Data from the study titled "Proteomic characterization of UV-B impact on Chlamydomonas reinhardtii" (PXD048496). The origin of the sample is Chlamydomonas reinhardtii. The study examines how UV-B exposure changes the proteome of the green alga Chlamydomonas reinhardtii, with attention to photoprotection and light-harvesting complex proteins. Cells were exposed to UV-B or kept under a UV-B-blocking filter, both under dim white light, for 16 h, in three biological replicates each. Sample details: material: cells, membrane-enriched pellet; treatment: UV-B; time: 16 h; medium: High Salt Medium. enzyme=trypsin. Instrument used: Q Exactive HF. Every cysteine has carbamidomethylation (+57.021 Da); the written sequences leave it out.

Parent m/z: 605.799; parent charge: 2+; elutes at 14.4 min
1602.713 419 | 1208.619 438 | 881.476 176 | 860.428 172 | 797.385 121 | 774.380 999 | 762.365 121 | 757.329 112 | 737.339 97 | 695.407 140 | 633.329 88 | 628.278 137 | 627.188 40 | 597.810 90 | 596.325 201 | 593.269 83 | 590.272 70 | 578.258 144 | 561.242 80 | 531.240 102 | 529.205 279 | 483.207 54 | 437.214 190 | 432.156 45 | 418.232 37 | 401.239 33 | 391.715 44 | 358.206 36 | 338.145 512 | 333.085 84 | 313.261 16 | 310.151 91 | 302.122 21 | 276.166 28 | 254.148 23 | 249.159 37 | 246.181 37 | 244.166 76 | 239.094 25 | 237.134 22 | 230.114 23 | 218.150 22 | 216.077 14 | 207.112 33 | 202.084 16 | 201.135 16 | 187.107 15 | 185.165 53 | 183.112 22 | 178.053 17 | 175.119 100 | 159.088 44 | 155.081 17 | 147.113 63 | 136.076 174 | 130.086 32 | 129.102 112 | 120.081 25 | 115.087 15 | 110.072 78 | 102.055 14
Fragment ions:
m/z 147.113: y(1) +K
m/z 246.181: y(2) +V
m/z 418.232: y(4) +GD
m/z 578.258: y(5) +C
m/z 774.380: y(7) +PV
m/z 338.145: b(3) +(+27.99)-TAH
m/z 437.214: b(4) +V
m/z 633.329: b(6) +PV
m/z 483.207: b(9)(2+) +CGD
m/z 129.102: y(1)-18
m/z 130.086: y(1)-17
m/z 102.055: a(1)
m/z 310.151: a(3)
m/z 333.085: int CGD
m/z 432.156: int VCGD
m/z 529.205: int PVCGD
m/z 628.278: int PVCGDV
m/z 110.072: H immonium
Likeliest peptide: (+27.99)-TAHVPVCGDVK (low, 55%) / another sequence or form (low, 45%)